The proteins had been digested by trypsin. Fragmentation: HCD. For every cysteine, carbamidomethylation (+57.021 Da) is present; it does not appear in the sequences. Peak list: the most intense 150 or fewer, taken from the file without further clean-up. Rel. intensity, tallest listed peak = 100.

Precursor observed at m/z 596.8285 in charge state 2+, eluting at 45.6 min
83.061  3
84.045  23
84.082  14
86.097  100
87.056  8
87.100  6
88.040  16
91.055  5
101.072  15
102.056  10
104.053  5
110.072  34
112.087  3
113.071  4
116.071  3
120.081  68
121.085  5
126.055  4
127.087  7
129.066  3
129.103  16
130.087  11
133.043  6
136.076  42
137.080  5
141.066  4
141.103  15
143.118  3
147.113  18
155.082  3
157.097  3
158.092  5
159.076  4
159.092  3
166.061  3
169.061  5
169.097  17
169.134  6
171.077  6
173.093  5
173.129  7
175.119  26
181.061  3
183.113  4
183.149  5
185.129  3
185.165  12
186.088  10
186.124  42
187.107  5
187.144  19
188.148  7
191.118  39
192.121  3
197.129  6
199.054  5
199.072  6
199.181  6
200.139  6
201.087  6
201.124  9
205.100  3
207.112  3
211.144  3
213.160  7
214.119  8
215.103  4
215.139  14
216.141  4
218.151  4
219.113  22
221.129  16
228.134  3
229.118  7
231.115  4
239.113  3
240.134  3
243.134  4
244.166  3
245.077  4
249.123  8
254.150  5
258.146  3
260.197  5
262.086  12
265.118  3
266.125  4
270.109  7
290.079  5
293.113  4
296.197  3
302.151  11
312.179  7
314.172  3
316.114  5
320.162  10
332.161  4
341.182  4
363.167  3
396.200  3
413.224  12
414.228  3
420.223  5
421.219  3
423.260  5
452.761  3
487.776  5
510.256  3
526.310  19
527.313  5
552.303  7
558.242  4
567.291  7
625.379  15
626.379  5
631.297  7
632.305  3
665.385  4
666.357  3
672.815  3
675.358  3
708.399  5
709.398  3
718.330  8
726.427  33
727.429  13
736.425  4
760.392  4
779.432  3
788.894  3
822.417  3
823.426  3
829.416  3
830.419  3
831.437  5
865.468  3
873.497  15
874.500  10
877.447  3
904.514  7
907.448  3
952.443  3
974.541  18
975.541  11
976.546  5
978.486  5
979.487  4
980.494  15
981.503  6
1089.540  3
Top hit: AFTFTVLTHR 0.99
Modifications: none
Monoisotopic mass: 1191.6400 Da
Mass error: +2.0 ppm
Explained intensity: 49%
Neutral mass: 1191.642 Da
Interpreted peaks:
y1	175.12
y2	312.18
y3	413.22
y4	526.31
y5	625.38
y6	726.43
y7	873.50
y8	974.54
y8^2	487.78
b2	219.11
b3	320.16
y1-NH3	158.09
y3-NH3	396.20
y9-H2O^2	552.30
b3-H2O	302.15
a2	191.12
int TV-CO	173.13
int TV-H2O	183.11
int VL-CO	185.17
int LT-CO	187.14
int LT-H2O	197.13
int TV	201.12
int VL	213.16
int LT	215.14
int FT-CO	221.13
int FT-H2O	231.12
int TH	239.11
int FT	249.12
imm L/I	86.10
imm H	110.07
imm R-NH3	112.09
imm F	120.08
imm L/I iso1	87.10
imm F iso1	121.09
int LT-CO iso1	188.15
a2 iso1	192.12
int LT iso1	216.14
y3 iso1	414.23
y4 iso1	527.31
y5 iso1	626.38
y6 iso1	727.43
y7 iso1	874.50
y8 iso1	975.54
y8 iso2	976.55